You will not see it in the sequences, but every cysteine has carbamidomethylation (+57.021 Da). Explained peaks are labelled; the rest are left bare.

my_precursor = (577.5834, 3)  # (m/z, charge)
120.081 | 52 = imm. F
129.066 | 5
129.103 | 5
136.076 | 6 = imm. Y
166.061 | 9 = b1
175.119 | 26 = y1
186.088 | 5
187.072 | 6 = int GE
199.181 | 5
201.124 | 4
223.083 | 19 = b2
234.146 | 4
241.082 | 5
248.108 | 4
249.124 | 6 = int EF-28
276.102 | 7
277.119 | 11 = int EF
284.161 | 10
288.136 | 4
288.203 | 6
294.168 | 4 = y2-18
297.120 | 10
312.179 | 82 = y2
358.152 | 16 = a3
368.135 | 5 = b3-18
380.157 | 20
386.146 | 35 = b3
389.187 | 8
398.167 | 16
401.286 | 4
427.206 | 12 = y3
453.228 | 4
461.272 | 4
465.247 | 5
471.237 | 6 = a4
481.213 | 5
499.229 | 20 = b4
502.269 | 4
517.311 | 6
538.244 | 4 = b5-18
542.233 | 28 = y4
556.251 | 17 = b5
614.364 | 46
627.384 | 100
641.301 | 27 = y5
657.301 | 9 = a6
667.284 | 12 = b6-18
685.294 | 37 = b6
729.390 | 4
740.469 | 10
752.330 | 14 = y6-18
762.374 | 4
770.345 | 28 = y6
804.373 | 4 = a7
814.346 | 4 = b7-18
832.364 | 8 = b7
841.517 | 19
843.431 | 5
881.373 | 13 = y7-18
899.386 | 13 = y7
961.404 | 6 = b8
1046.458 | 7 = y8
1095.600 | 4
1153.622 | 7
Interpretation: [Formyl]-HGYIGEFEEVDDHR
Probability correct: 85%
Monoisotopic mass: 1729.7332 Da | Precursor mass error: -2.8 ppm | Matched intensity: 61% | Bonds covered: 13 of 13 | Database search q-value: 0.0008 | Source protein: 40S ribosomal protein S22 (SMACR_02193, A0A8S8ZTY7) | Protein positions: 44-57 | Order taken from the database: none

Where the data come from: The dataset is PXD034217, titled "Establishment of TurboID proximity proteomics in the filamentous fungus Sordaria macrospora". The sample was obtained from Sordaria macrospora. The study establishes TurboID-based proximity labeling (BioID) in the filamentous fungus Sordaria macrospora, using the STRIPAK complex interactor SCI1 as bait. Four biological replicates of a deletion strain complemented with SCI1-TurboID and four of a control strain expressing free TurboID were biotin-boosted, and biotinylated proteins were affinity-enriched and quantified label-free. Sample conditions: material: mycelium; medium: Sordaria Westergaard's medium with 50 nM biotin and 40 mg/L arginine; time: 4 days growth; treatment: biotin boost 10 µM, 30 min; extract: biotin affinity purification (Strep-Tactin). Proteolytic enzyme: trypsin. Mass spectrometer used: Q Exactive HF. Fragment m/z values are singly charged equivalents where a charge could be assigned, and as recorded otherwise.